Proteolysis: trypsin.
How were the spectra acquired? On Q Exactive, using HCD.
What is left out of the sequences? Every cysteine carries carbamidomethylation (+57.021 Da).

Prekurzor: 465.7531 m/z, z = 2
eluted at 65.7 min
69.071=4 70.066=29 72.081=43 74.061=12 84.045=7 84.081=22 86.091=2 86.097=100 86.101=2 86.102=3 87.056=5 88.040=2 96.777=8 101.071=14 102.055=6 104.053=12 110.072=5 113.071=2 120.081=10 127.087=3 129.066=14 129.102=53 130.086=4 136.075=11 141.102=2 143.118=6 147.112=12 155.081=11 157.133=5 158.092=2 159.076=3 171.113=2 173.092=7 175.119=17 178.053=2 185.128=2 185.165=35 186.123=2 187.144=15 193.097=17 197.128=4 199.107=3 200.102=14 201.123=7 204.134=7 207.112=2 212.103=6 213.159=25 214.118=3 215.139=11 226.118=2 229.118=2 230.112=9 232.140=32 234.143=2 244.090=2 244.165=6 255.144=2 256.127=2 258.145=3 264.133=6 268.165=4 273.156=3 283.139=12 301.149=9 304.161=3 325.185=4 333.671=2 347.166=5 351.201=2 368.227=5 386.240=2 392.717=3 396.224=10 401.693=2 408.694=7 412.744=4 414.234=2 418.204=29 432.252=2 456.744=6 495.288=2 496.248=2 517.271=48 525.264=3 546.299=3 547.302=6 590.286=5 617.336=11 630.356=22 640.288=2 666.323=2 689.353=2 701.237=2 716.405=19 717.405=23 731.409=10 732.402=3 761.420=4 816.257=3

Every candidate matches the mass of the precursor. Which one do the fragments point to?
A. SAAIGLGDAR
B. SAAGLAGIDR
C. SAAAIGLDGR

The answer is SAAAIGLDGR, option C. Count the b and y ions that match: 5 for A, 4 for B and 10 for C.

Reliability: near certain, 99%
What each peak is: 86.097 = imm(L/I), 88.040 = imm(D), 158.092 = y1-NH3, 159.076 = b2, 175.119 = y1, 212.103 = b3-H2O, 214.118 = int. AAA, 230.112 = b3, 232.140 = y2, 273.156 = a4, 283.139 = b4-H2O, 301.149 = b4, 347.166 = y3, 351.201 = y7++, 386.240 = a5, 396.224 = b5-H2O, 414.234 = b5, 456.744 = parent-H2O++, 517.271 = y5, 630.356 = y6